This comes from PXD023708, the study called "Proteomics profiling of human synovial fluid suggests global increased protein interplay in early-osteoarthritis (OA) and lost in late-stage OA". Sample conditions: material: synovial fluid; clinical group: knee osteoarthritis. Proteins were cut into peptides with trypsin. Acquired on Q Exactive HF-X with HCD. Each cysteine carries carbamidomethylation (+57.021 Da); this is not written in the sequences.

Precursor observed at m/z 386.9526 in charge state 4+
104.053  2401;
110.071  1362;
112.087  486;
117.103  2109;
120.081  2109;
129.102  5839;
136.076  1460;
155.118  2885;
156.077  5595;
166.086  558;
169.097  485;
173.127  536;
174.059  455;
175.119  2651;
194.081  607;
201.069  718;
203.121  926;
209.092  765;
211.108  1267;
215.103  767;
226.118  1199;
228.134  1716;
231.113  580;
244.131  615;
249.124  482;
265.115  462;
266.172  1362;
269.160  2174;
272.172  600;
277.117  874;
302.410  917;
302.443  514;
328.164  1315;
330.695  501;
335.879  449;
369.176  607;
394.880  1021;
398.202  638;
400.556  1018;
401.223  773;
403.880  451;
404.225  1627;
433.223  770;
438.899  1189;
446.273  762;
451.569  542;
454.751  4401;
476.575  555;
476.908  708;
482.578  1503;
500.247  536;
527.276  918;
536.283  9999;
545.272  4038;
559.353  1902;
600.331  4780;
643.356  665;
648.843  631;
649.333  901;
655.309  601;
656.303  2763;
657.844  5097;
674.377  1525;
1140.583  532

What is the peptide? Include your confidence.
VMDKYTFELSRR (99%)

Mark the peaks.
104.053 is Imm-M, 112.087 is Imm-R-NH3, 120.081 is Imm-F, 136.076 is Imm-Y, 175.119 is y1, 203.121 is a2, 231.113 is b2, 244.131 is int. DK, 249.124 is int. TF, 266.172 is y4++, 277.117 is int. FE, 330.695 is y5++, 400.556 is y9+++, 401.223 is y3-NH3, 404.225 is y6++, 438.899 is y10+++, 454.751 is y7++, 482.578 is y11+++, 527.276 is y8-H2O++, 536.283 is y8++, 600.331 is y9++, 643.356 is y5-NH3, 648.843 is y10-H2O++, 649.333 is y10-NH3++, 657.844 is y10++

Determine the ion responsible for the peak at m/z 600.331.
The m/z 600.331 peak is y9++, meaning the last 9 residues (KYTFELSRR), charge 2+.

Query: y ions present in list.
y1, y4, y5, y6, y7, y8, y9, y10 and y11.